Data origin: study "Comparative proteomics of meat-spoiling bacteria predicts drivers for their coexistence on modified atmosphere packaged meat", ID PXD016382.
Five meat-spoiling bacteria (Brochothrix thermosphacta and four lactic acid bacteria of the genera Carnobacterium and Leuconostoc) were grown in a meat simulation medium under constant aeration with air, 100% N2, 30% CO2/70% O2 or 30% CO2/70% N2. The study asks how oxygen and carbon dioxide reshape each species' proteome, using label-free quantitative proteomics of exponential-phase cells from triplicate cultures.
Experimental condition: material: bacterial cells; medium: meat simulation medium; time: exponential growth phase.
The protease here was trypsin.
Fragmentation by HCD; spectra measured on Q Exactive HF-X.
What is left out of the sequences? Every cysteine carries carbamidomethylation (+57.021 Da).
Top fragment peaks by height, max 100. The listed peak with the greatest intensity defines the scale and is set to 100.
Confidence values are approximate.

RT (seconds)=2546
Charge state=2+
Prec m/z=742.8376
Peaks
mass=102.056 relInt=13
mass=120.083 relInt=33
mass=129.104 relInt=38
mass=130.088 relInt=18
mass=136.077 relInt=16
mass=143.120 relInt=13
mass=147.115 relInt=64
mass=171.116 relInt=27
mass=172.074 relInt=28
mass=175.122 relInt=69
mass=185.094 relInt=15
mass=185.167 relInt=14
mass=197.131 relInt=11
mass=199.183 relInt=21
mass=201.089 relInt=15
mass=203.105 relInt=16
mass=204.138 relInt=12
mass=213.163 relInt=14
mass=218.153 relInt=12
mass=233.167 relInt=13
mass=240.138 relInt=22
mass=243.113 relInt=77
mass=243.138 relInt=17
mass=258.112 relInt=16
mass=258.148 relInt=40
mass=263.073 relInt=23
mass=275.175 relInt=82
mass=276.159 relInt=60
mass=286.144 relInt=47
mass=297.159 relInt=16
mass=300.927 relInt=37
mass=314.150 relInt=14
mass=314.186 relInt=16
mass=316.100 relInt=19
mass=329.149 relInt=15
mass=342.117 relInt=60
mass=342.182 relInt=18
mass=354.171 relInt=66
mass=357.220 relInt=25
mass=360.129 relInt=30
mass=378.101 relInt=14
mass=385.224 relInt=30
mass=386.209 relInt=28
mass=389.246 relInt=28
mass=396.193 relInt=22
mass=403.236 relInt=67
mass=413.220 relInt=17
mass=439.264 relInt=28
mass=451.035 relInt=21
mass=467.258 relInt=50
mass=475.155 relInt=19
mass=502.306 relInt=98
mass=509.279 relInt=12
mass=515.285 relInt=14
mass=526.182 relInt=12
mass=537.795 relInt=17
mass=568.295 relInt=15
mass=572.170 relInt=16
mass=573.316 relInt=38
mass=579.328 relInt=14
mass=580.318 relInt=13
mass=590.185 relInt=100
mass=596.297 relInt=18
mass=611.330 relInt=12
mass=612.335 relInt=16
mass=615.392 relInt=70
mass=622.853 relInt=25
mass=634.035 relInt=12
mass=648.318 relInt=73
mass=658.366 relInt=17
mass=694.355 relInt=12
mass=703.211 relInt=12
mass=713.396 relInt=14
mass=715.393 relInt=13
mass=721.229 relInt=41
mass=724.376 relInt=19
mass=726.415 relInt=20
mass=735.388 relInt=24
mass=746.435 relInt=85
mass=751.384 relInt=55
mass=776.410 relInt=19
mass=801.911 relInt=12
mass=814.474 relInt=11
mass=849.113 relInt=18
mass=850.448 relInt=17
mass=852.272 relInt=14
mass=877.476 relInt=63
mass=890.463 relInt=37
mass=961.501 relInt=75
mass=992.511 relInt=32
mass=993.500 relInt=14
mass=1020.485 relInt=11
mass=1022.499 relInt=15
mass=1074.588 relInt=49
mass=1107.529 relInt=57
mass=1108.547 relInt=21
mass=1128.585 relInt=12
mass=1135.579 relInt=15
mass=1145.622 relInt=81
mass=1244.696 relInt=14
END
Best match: ETM[Oxidation]DDMMIVQGAK
Match confidence: almost certain
Modifications: oxidation on M3
Elemental formula: C59H101N15O23S3
Protein: Demethylmenaquinone methyltransferase (menG, A0A1D2JWW0)
Position in protein: 44-56
Taxon: Brochothrix thermosphacta
Precursor neutral mass: 1483.661 Da
Residues the ladder does not order: E1-M3
Fragment ions: 102.056 (a1); 129.104 (y1-H2O); 130.088 (y1-NH3); 147.115 (y1); 203.105 (a2); 218.153 (y2); 258.148 (y3-NH3); 275.175 (y3); 360.129 (b3-H2O); 378.101 (internal M[Oxidation]DD); 385.224 (y4-H2O); 386.209 (y4-NH3); 403.236 (y4); 475.155 (b4-H2O); 502.306 (y5); 590.185 (b5-H2O); 615.392 (y6); 721.229 (b6-H2O); 746.435 (y7); 852.272 (b7-H2O); 877.476 (y8); 992.511 (y9); 1107.529 (y10)